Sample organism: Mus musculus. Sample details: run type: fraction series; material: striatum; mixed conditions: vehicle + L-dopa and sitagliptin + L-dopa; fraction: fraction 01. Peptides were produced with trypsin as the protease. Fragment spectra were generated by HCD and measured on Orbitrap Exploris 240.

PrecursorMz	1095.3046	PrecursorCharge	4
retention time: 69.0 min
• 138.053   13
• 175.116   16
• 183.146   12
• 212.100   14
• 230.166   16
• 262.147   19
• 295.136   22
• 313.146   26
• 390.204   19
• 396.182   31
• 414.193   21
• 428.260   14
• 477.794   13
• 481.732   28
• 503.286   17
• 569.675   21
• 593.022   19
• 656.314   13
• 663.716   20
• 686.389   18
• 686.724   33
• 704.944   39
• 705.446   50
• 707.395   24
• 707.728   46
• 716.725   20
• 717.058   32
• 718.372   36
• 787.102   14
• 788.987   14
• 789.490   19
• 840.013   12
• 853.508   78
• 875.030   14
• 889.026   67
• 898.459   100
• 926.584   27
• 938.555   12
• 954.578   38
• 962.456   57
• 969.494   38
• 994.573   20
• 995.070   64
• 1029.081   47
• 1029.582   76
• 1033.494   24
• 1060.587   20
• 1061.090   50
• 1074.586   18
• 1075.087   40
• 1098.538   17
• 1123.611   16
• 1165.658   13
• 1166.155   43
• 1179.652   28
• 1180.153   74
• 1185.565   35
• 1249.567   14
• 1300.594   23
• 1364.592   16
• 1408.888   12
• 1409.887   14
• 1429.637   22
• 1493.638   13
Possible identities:
- [TMT6plex]-RVEIQVPK[TMT6plex]PAEAPNC[Carbamidomethyl]PLPSQTLEN[Deamidated]SEAPM[Oxidation]SQLQSR via the M+1 peak - low, 55%
- [TMT6plex]-RVEIQVPK[TMT6plex]PAEAPN[Deamidated]C[Carbamidomethyl]PLPSQTLEN[Deamidated]SEAPM[Oxidation]SQLQSR - very low, 30%
The 1 Da shift has two readings: isotope or deamidation.
Protein's organism: Mus musculus
Peak assignments (first sequence): y1 at 175.116, cleaved tag at 230.166, y2 at 262.147, internal PSQ-H2O at 295.136, internal PSQ at 313.146, y3 at 390.204, internal PSQT at 414.193, b5++ at 428.260, b6++ at 477.794, y8++ at 481.732, y4 at 503.286, b12+++ at 593.022, internal PSQTLE at 656.314, b8++ at 704.944, b8++ iso1 at 705.446, b15+++ at 716.725, b15+++ iso1 at 717.058, y6 at 718.372, b10++ at 788.987, b10++ iso1 at 789.490, b11++ at 853.508, b12++ at 889.026, y8-CH4SO at 898.459, a6 at 926.584, b6 at 954.578, y8 at 962.456, y9-CH4SO at 969.494, b14++ at 994.573, b14++ iso1 at 995.070, y9 at 1033.494, b15++ at 1074.586, b15++ iso1 at 1075.087, y10-CH4SO at 1098.538, b17++ at 1179.652, b17++ iso1 at 1180.153, y11-CH4SO at 1185.565, y11 at 1249.567, y12-CH4SO at 1300.594, y12 at 1364.592, b8 at 1408.888, b8 iso1 at 1409.887, y13-CH4SO at 1429.637, y13 at 1493.638